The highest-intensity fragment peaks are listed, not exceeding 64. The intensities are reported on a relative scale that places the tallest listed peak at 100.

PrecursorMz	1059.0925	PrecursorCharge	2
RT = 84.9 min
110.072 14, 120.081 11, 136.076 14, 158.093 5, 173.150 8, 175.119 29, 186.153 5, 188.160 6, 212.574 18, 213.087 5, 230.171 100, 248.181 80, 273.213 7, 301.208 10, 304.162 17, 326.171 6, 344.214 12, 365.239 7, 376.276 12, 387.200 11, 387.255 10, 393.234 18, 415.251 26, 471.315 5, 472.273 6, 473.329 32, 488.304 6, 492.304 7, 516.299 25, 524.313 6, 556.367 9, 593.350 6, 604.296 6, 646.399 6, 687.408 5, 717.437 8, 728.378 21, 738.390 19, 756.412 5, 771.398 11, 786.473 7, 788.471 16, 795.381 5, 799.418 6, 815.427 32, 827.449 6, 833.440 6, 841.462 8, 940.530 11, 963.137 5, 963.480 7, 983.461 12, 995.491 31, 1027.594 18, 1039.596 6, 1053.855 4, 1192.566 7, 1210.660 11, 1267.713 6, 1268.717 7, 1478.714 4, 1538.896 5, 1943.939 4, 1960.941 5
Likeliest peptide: [TMT6plex]-NATPDLVVLDVM[Oxidation]MPK[TMT6plex]
Match confidence: about even, 50%
Could also be: [TMT6plex]-NATPDLVVLDVMM[Oxidation]PK[TMT6plex], about even, 45%
Peak labels, taking the likeliest candidate:
230.171  tag ion
326.171  int PDL
344.214  b1
376.276  y1
387.255  a2
415.251  b2
473.329  y2
488.304  a3
516.299  b3
687.408  y4-CH4SO
728.378  b5
786.473  y5-CH4SO
833.440  y5-NH3
841.462  b6
940.530  b7
1039.596  b8
1267.713  b10
1268.717  b10 13C

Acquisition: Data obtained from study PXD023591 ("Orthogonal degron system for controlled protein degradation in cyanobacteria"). The sample is from Synechococcus elongatus PCC 7942 = FACHB-805. Sample conditions: strain: PCC 7942; method: TMT labelling, nanoLC-MS/MS Q Exactive HF-X, HCD DDA; mixed conditions: uninduced, 2 h induced, 4 h induced degron system (3 replicates each). Protein cleavage by trypsin.